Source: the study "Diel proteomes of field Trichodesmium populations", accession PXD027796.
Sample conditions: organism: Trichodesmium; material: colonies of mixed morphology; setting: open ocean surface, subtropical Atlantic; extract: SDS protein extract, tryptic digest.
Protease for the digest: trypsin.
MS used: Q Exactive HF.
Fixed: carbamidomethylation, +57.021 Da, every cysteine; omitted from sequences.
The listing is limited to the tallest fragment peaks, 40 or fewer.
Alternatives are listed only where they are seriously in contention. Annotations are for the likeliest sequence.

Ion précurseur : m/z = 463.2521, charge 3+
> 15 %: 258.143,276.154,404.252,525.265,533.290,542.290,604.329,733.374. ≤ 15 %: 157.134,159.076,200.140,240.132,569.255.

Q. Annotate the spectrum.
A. 276.154 y2 +EK; 404.252 y3 +K; 533.290 y4 +E; 604.329 y5 +A; 733.374 y6 +E; 200.140 b2 +KA; 542.290 b5 +VEN; 258.143 y2-H2O; 525.265 b5-NH3

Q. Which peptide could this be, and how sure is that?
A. KAVENLEAEKEK - secure